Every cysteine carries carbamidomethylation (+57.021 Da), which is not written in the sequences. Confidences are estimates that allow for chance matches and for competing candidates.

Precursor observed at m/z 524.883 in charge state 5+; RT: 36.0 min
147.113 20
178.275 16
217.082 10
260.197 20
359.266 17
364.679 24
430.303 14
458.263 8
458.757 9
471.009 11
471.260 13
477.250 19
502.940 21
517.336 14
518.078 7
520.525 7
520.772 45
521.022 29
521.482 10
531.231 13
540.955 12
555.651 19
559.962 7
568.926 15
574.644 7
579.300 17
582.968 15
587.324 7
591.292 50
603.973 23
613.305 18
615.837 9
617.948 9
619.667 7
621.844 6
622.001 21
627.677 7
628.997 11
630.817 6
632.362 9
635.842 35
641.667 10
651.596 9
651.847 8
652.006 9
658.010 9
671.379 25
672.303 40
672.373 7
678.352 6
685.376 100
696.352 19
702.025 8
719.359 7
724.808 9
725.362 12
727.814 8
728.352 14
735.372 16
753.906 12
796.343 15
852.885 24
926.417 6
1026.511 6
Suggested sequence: QELGRVIHLSNLPHSGYSDSAVLK
Assignment confidence: good
Formula: C115H186N34O36
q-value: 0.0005
Neutral mass: 2619.379 Da
Fragment matches:
147.11 y1
260.20 y2
359.27 y3
430.30 y4
458.26 b8-H2O++
458.76 b8-NH3++
517.34 y5
521.48 precursor-NH3^5
615.84 b11-NH3++
630.82 y12++
632.36 y6
672.37 b12-NH3++
678.35 y13-H2O++
702.03 b19+++
735.37 y14-H2O++
1026.51 y10

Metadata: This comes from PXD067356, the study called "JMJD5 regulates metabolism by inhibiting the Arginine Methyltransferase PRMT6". Species listed for the study: Homo sapiens and Mus musculus. Recorded for this sample: genotype: JMJD5 wild type. The protein sample was treated with trypsin for digestion. Instrument and fragmentation method: Orbitrap Fusion Lumos, HCD.